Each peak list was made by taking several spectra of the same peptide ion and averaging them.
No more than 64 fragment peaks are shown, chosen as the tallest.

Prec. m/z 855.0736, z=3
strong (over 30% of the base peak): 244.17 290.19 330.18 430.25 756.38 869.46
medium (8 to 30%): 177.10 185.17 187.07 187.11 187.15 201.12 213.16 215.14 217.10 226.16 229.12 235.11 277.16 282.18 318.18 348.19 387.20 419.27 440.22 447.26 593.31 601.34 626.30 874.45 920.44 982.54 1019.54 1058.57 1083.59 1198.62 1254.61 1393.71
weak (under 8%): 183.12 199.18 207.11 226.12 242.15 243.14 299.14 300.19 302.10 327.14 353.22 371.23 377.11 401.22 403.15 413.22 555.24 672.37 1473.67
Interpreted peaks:
- y2 +PK, 244.17
- y3 +W, 430.25
- y4 +Y, 593.31
- y5 +Y, 756.38
- y6 +I, 869.46
- y7 +L, 982.54
- y8 +T, 1083.59
- y9 +D, 1198.62
- y11 +DC(+57.02), 1473.67
- b2 +FS, 235.11
- b3 +L, 348.19
- b4 +V, 447.26
- b9, 920.44
- y2-18, 226.16
- y3-17, 413.22
- b2-18, 217.10
- b3-18, 330.18
- b6-18, 601.34
- a2, 207.11
- a4, 419.27
- internal-SL-18, 183.12
- internal-LV-28, 185.17
- internal-AD, 187.07
- internal-TL-28, 187.15
- internal-SL, 201.12
- internal-LV, 213.16
- internal-TL, 215.14
- internal-IY, 277.16
- internal-SLV-18, 282.18
- internal-YY-28, 299.14
- internal-SLV, 300.19
- internal-ADD, 302.10
- internal-YY, 327.14
- internal-SLVA, 371.23
- internal-C(+57.02)DT, 377.11
- internal-TADD, 403.15
- internal-IYY, 440.22
- internal-IYYW, 626.30
Ranking: {"FSLVATADDVADC(+57.02)DTLIYYWPK": 0.99}
Mods: carbamidomethylation on C13
Molecular formula: C118H171N25O37S
Protein match: Ribosomal RNA small subunit methyltransferase C (rsmC, P39406)
Location: 65-86
Species: Escherichia coli

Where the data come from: Species of origin: Escherichia coli. Note that fragmentation was by HCD.